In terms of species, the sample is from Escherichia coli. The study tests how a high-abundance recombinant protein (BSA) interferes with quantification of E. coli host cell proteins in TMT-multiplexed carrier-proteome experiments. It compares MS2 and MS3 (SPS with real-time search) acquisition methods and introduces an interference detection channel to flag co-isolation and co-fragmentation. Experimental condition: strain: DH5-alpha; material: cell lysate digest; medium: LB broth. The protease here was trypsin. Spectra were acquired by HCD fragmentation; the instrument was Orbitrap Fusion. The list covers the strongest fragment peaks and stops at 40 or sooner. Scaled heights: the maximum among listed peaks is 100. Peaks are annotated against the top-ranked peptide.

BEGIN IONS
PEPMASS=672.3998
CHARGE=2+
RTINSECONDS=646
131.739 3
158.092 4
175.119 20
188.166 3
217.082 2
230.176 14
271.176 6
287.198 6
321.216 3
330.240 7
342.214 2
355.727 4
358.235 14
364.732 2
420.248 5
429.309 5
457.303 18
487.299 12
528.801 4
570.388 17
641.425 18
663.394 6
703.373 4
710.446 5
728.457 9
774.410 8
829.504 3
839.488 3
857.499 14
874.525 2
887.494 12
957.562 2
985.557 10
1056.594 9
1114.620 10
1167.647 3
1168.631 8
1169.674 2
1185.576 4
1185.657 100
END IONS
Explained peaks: {"175.12": "y1+", "487.30": "y4+", "703.37": "y6+", "774.41": "y7+", "887.49": "y8+", "287.20": "b1+", "358.24": "b2+", "457.30": "b3+", "570.39": "b4+", "641.43": "b5+", "728.46": "b6+", "857.50": "b7+", "985.56": "b8+", "1056.59": "b9+", "1169.67": "b10+", "158.09": "y1-NH3+", "271.18": "y2-NH3+", "342.21": "y3-NH3+", "710.45": "b6-H2O+", "839.49": "b7-H2O+", "330.24": "a2+", "429.31": "a3+", "829.50": "a7+", "957.56": "a8+", "663.39": "precursor-H2O++", "217.08": "internal SE"}
Suggested sequence: (tmt)-GAVLASEQALR
Estimated probability: 0.99
Formula: C55[13C]4H103N16[15N]O18; Calculated mass: 1342.7772 Da; Precursor mass error: +5.9 ppm; Intensity explained: 57%; Bonds covered: 10 of 10; Taxon: Escherichia coli; Neutral mass: 1342.785 Da